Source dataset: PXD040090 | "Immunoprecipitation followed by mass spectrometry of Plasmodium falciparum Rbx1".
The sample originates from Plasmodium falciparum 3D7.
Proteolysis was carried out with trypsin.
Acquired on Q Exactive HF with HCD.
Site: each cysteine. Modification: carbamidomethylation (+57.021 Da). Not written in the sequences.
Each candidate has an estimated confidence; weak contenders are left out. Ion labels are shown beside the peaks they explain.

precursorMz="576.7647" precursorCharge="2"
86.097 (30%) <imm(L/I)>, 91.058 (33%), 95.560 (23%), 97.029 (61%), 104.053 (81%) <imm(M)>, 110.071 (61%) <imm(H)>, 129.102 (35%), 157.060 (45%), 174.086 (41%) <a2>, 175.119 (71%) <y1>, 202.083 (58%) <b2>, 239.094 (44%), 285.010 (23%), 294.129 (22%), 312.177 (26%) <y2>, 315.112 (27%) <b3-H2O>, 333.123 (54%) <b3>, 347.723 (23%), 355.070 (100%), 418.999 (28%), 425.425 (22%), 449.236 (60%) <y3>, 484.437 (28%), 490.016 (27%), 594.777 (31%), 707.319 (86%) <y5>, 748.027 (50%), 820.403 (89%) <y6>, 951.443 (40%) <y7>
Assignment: NSMIEEHHR [very strong, 99%]
Molecular formula: C46H73N17O16S
Taxon: Plasmodium falciparum
Neutral mass: 1151.515 Da